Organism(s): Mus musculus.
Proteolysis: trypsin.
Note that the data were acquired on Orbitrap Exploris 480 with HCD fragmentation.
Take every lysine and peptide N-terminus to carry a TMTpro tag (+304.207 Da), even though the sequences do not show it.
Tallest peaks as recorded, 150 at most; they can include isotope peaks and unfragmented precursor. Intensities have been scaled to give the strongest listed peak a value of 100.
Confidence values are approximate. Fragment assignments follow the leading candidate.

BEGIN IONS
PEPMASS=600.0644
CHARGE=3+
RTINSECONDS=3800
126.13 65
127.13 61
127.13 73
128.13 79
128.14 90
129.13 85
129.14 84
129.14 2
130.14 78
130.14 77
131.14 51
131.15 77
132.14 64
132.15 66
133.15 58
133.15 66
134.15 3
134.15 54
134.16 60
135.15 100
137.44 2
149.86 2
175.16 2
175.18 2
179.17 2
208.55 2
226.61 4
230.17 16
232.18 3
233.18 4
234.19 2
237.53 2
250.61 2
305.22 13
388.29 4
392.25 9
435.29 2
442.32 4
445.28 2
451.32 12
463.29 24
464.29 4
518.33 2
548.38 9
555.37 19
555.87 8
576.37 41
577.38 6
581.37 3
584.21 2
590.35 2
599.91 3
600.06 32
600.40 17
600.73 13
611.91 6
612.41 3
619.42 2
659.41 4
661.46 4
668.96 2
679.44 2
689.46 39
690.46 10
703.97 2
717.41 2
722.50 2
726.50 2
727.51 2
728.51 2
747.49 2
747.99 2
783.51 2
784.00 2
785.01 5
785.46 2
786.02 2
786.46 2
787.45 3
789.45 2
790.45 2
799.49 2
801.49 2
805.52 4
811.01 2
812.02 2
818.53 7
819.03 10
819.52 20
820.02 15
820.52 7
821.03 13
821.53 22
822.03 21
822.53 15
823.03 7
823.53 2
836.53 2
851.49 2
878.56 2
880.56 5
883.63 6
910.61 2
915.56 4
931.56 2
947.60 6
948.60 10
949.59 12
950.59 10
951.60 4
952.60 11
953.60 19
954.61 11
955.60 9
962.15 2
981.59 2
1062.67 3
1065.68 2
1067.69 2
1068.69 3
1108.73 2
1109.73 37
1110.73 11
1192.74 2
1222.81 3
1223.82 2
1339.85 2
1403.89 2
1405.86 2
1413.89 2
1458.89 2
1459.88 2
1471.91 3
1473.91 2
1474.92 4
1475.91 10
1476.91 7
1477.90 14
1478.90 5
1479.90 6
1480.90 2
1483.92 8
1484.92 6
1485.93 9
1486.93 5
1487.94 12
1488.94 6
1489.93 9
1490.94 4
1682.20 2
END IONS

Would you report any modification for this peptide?
None.

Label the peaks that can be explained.
- reporter, 126.13
- reporter, 127.13
- reporter, 127.13
- reporter, 128.13
- reporter, 128.14
- reporter, 129.13
- reporter, 129.14
- reporter, 129.14
- reporter, 130.14
- reporter, 130.14
- reporter, 131.14
- reporter, 131.15
- reporter, 132.14
- reporter, 132.15
- reporter, 133.15
- reporter, 133.15
- reporter, 134.15
- reporter, 134.15
- reporter, 134.16
- reporter, 135.15
- intact tag, 305.22
- b1, 392.25
- a2, 435.29
- y2++, 442.32
- b2-H2O, 445.28
- y1, 451.32
- b2, 463.29
- b2 isotope, 464.29
- a3, 548.38
- y4++, 555.37
- y4++ isotope, 555.87
- b3, 576.37
- b3 isotope, 577.38
- parent+++, 600.06
- parent+++ isotope, 600.40
- y5++, 611.91
- y5++ isotope, 612.41
- int PEK, 659.41
- a4, 661.46
- b4, 689.46
- b4 isotope, 690.46
- y7++, 703.97
- y2, 883.63
- b6, 915.56
- y4, 1109.73
- y4 isotope, 1110.73
- y5, 1222.81

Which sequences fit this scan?
SAIIPEKK
ID confidence: almost certain, 98%
Alternative assignments: none